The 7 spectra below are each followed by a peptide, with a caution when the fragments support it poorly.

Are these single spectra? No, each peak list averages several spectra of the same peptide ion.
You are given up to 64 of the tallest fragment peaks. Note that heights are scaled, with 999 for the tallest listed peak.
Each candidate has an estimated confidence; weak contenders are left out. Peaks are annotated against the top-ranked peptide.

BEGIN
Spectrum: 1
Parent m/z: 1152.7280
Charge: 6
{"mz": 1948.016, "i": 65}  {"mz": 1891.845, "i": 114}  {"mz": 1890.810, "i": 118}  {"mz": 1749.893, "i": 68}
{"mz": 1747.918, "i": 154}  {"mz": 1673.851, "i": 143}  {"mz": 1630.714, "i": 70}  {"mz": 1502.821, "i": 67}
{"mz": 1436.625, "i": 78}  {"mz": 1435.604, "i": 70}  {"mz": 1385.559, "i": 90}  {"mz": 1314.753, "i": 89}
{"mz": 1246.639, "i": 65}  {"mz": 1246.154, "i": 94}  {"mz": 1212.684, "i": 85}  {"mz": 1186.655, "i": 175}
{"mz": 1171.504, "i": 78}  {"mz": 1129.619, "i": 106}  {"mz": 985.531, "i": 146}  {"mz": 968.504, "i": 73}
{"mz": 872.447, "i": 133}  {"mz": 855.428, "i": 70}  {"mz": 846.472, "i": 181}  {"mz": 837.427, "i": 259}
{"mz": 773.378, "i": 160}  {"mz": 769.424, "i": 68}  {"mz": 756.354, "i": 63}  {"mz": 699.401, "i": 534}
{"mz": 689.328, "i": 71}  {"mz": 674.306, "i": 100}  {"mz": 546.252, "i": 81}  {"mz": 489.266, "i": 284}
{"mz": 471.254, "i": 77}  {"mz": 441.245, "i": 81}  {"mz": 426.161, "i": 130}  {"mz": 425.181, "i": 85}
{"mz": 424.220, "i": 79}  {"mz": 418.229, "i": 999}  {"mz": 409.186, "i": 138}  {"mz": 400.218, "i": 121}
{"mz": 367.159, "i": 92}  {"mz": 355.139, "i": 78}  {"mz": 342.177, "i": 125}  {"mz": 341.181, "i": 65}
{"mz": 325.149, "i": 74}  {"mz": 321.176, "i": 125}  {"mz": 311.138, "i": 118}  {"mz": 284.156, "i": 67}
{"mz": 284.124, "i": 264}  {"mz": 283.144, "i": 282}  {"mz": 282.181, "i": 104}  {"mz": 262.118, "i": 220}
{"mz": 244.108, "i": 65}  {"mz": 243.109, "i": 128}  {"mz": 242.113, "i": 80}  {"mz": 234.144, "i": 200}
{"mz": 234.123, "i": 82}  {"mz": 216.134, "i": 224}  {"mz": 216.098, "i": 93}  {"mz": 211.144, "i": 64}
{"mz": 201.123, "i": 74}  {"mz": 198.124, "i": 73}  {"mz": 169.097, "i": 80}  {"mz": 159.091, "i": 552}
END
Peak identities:
  234.144 y2 +SK
  321.176 y3 +S
  418.229 y4 +P
  489.266 y5 +A
  699.401 y7 +PL
  846.472 y8 +F
  1129.619 y11 +PSV
  1186.655 y12 +G
  1314.753 y13 +K
  1502.821 y15 +ST
  1747.918 y18 +SSA
  1246.154 y26²⁺
  546.252 b5
  674.306 b6 +Q
  773.378 b7 +V
  872.447 b8 +V
  985.531 b9 +L
  1212.684 b11 +KV
  1673.851 b15
  837.427 b15²⁺
  216.134 y2-H2O
  400.218 y4-H2O
  471.254 y5-H2O
  756.354 b7-NH3
  855.428 b8-NH3
  968.504 b9-NH3
  169.097 internal PA
  201.123 internal VT
  211.144 internal PL
  216.098 internal TN
  234.123 internal FN-CO
  242.113 internal GPS
  243.109 internal NQ
  244.108 internal WG
  262.118 internal FN
  282.181 internal PLA
  283.144 internal FY-CO
  284.124 internal DPA
  284.156 internal PSV
  311.138 internal FY
  341.181 internal GPSV
  342.177 internal NQV
  409.186 internal FNF
  425.181 internal NFY
  426.161 internal YFD
  441.245 internal NQVV
  159.091 Imm-W
  1246.639 y26²⁺ iso1
Proposed peptides:
#1 DTSKNQVVLKVTNMDPADTATYYC[Carbamidomethyl]ARDMIFNFYFDVWGQGTTVTVSSASTKGPSVFPLAPSSK - 90%

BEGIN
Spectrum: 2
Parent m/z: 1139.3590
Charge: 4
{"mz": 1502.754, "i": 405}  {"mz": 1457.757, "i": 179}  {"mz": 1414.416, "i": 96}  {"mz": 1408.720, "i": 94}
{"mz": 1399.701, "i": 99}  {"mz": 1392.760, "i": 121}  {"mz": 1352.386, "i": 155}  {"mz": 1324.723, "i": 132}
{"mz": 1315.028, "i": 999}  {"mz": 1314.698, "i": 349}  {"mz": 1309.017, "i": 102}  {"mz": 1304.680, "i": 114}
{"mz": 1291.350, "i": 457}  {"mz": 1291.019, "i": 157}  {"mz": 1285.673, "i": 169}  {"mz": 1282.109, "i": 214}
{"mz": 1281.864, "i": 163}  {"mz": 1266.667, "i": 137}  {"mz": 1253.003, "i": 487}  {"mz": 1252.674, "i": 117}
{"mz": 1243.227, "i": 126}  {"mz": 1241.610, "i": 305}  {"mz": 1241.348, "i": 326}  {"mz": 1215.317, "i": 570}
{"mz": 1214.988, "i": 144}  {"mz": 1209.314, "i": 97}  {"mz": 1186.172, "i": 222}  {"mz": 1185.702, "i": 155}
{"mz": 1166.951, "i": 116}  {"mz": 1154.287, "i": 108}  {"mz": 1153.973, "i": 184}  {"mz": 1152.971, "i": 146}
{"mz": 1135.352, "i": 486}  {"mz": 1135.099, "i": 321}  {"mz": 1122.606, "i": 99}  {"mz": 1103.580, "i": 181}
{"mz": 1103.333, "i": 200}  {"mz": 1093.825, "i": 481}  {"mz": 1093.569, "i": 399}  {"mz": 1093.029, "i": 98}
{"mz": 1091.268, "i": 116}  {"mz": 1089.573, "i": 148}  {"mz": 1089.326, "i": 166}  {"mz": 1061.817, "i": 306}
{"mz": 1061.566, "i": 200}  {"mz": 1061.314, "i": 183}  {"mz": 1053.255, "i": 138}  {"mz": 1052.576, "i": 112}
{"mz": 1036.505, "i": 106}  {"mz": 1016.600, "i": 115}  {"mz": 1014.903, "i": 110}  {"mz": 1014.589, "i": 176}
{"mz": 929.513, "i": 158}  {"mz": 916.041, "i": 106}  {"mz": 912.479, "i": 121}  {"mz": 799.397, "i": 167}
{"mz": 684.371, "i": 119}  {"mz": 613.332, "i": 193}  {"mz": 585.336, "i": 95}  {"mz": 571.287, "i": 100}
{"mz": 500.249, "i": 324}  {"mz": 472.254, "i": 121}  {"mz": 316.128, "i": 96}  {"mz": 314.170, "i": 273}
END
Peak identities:
  1016.600 y9
  1185.702 y21²⁺
  1392.760 y24²⁺ +HYN
  1052.576 y27³⁺ +DKK
  1152.971 y29³⁺ +WD
  1214.988 y30³⁺ +W
  1252.674 y31³⁺ +I
  1291.019 y32³⁺ +D
  1314.698 y33³⁺ +A
  1352.386 y34³⁺ +L
  1414.416 y35³⁺ +W
  314.170 b3 +ALE
  500.249 b4 +W
  613.332 b5 +L
  684.371 b6 +A
  799.397 b7 +D
  912.479 b8 +I
  1093.029 b17²⁺
  1241.610 b20²⁺ +PSL
  1285.673 b32³⁺
  472.254 a4
  585.336 a5
  1135.099 parent-NH3⁴⁺
  1135.352 parent-NH3⁴⁺ iso1
  1215.317 y30³⁺ iso1
  1253.003 y31³⁺ iso1
  1291.350 y32³⁺ iso1
  1315.028 y33³⁺ iso1
Proposed peptides:
#1 ALEWLADIWWDDKKHYNPSLKDRLTISKDTSKNQVVLK - 90%

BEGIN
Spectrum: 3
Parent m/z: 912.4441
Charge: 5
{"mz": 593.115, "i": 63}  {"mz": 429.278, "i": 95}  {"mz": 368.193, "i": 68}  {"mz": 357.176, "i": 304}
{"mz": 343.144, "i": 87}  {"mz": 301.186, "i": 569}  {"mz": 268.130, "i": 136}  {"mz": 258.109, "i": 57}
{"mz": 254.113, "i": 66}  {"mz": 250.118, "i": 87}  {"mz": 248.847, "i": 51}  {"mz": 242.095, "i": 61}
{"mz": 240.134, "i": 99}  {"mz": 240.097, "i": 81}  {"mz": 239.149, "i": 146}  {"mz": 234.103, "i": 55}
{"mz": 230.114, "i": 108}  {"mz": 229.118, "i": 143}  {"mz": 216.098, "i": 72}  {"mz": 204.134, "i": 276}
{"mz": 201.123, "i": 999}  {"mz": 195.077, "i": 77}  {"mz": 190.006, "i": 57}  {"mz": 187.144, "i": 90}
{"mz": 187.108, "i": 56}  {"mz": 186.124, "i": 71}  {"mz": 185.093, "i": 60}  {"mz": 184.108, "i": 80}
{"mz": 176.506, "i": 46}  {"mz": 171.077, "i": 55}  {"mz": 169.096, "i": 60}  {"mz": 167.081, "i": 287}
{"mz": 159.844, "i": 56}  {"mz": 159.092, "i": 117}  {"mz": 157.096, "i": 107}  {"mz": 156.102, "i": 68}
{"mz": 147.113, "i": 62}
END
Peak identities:
  147.113 y1 +K
  204.134 y2 +G
  301.186 y3 +P
  429.278 y4 +K
  229.118 b2 +DI
  357.176 b3 +Q
  186.124 y2-H2O
  187.108 y2-NH3
  201.123 a2
  157.096 internal VG
  167.081 internal SP-H2O
  185.093 internal SP
  216.098 internal QS
  230.114 internal TQ
  159.092 Imm-W
Proposed peptides:
#1 DIQMTQSPSTLSASVGDRVTITC[Carbamidomethyl]SASSRVGYMHWYQQKPGK - 60%

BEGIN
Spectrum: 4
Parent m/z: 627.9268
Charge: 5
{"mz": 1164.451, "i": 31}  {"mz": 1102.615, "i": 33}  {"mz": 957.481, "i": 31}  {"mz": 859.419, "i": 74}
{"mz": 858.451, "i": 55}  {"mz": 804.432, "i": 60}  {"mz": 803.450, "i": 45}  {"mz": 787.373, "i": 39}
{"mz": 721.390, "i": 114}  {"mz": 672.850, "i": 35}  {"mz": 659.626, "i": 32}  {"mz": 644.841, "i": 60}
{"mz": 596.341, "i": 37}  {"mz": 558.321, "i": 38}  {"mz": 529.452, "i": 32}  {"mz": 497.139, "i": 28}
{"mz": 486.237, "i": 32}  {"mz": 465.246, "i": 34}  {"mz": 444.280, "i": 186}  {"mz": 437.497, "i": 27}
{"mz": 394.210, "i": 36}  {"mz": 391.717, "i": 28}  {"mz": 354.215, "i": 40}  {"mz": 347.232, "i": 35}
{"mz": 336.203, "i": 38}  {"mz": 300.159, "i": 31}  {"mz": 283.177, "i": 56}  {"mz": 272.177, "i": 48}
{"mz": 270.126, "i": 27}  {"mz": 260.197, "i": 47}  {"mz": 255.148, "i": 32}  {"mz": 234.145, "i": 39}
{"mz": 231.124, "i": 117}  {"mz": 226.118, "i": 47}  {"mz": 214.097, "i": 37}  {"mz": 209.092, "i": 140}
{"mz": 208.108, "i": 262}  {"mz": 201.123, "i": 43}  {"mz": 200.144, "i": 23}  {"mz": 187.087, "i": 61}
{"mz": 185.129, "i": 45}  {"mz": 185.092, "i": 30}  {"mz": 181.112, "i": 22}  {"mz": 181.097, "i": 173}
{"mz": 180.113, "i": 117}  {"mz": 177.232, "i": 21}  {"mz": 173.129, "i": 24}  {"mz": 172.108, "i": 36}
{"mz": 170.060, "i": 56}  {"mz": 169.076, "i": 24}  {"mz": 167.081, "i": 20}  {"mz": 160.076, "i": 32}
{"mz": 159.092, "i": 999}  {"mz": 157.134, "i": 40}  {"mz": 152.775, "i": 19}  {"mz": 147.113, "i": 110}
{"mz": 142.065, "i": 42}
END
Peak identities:
  147.113 y1 +K
  260.197 y2 +L
  347.232 y3 +S
  444.280 y4 +P
  558.321 y5 +N
  721.390 y6 +Y
  858.451 y7 +H
  672.850 y11²⁺
  226.118 b2 +QP
  596.341 b11²⁺
  208.108 b2-H2O
  209.092 b2-NH3
  804.432 b8-NH3
  1102.615 b10-H2O
  644.841 b12-H2O²⁺
  157.134 internal AL-CO
  167.081 internal PS-H2O
  173.129 internal SL-CO
  185.092 internal PS
  185.129 internal AL
  200.144 internal KA
  201.123 internal SL
  283.177 internal PGK
  300.159 internal LAD
  354.215 internal PGKA
  486.237 internal WLAD
  159.092 Imm-W
Proposed peptides:
#1 QPPGKALEWLADIWWDDKKHYNPSLK - 90%

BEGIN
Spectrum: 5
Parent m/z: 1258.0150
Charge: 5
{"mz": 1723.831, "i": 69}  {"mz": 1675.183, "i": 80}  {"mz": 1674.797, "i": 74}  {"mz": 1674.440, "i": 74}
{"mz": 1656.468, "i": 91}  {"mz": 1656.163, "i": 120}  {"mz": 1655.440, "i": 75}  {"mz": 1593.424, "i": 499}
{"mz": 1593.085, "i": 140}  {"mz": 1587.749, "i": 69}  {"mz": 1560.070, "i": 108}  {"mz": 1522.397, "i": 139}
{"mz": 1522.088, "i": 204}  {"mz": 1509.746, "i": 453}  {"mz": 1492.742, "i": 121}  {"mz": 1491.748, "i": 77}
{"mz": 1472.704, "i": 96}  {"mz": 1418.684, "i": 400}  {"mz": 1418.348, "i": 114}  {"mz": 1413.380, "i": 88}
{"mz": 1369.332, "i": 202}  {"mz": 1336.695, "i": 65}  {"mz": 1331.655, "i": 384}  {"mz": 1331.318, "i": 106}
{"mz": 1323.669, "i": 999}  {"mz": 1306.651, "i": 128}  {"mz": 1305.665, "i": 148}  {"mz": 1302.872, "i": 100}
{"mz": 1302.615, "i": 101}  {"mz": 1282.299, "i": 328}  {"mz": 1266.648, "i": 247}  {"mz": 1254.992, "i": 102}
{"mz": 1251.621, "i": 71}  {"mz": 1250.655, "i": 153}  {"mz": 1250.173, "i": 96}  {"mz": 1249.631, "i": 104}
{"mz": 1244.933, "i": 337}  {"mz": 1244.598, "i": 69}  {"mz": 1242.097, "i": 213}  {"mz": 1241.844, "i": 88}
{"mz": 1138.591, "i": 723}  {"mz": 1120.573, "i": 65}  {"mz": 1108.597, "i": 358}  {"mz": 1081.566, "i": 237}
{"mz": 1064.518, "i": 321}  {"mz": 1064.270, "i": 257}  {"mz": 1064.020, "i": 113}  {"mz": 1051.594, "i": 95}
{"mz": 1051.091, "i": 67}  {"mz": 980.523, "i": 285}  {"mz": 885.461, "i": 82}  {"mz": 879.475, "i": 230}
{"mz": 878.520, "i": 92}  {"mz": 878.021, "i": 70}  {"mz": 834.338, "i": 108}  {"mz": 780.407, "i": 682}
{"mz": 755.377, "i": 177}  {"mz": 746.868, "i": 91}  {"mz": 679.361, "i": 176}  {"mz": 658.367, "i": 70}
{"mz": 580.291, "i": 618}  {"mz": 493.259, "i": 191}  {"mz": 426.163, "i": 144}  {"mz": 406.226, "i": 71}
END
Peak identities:
  406.226 y4
  493.259 y5 +S
  580.291 y6 +S
  679.361 y7 +V
  780.407 y8 +T
  879.475 y9 +V
  980.523 y10 +T
  1081.566 y11 +T
  1138.591 y12 +G
  1266.648 y13 +Q
  1323.669 y14 +G
  1509.746 y15 +W
  755.377 y15²⁺
  1723.831 y17 +DV
  658.367 b6
  878.021 b16²⁺
  1051.091 b19²⁺ +TNM
  1108.597 b20²⁺ +D
  1244.598 b33³⁺
  1282.299 b34³⁺ +I
  1331.318 b35³⁺ +F
  1369.332 b36³⁺ +N
  1418.348 b37³⁺ +F
  1472.704 b38³⁺ +Y
  1560.070 b40³⁺ +FD
  1593.085 b41³⁺ +V
  1120.573 y12-H2O
  1249.631 y13-NH3
  1305.665 y14-H2O
  1306.651 y14-NH3
  1491.748 y15-H2O
  746.868 y15-NH3²⁺
  426.163 internal YFD
  878.520 b16²⁺ iso1
  1051.594 b19²⁺ iso1
  1250.655 y13-NH3 iso1
  1331.655 b35³⁺ iso1
  1418.684 b37³⁺ iso1
  1492.742 y15-H2O iso1
  1593.424 b41³⁺ iso1
Proposed peptides:
#1 LTISKDTSKNQVVLKVTNMDPADTATYYC[Carbamidomethyl]ARDMIFNFYFDVWGQGTTVTVSSASTK - 90%

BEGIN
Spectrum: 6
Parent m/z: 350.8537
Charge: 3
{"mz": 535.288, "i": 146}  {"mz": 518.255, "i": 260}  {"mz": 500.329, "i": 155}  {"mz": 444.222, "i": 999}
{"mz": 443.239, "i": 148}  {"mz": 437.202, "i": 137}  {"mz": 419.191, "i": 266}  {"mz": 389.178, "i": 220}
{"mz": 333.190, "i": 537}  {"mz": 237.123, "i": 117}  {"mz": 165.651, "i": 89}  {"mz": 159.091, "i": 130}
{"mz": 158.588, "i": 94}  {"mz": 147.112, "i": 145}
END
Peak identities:
  147.112 y1 +K
  333.190 y2 +W
  158.588 y2-NH3²⁺
  443.239 y3-H2O
  444.222 y3-NH3
  237.123 b3-H2O²⁺
  159.091 Imm-W
Proposed peptides:
#1 EAK[Hex]VQWK - 90%

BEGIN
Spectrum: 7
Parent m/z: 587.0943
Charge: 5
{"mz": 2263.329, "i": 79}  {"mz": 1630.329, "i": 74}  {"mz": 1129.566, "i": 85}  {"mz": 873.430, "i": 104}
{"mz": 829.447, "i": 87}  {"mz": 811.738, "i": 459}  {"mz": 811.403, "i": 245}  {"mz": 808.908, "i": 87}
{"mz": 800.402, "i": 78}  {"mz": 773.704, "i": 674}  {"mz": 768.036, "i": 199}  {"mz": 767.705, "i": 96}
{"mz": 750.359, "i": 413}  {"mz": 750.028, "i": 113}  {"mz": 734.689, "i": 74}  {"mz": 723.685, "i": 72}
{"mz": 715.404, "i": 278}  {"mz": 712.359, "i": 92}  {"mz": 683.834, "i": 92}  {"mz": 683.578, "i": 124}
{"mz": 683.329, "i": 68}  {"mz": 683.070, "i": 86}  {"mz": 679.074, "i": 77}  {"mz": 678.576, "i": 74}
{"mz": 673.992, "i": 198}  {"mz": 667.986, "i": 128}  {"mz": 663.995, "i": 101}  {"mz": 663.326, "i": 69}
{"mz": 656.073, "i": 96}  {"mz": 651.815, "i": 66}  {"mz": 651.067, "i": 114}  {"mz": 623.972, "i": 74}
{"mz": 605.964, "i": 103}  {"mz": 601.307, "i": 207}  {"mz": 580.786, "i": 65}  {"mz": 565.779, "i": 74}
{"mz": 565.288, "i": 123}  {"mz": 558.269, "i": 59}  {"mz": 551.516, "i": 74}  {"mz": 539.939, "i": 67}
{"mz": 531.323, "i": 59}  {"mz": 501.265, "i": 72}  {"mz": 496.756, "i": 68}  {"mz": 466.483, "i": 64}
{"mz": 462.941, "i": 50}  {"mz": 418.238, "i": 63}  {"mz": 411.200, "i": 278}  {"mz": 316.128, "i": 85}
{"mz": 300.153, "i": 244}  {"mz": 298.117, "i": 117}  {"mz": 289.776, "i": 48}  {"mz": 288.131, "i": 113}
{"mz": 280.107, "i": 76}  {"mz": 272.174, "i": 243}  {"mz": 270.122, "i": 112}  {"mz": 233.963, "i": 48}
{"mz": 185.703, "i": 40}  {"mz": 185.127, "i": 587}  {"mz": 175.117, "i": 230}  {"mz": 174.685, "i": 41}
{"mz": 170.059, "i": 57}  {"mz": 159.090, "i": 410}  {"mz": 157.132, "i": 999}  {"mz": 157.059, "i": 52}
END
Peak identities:
  175.117 y1 +R
  418.238 y3 +KD
  531.323 y4 +L
  715.404 y6 +PS
  829.447 y7 +N
  496.756 y8²⁺ +Y
  1129.566 y9 +H
  565.288 y9²⁺
  673.992 y15³⁺
  750.028 y17³⁺ +DI
  773.704 y18³⁺ +A
  811.403 y19³⁺ +L
  873.430 y20³⁺ +W
  185.127 b2 +AL
  157.132 a2
  288.131 internal EW-CO
  298.117 internal EW-H2O
  300.153 internal LAD
  316.128 internal EW
  159.090 Imm-W
  811.738 y19³⁺ iso1
Proposed peptides:
#1 ALEWLADIWWDDK[Oxidation]K[Oxidation]HYNPSLKDR - 99%

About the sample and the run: Method used for fragmentation: HCD.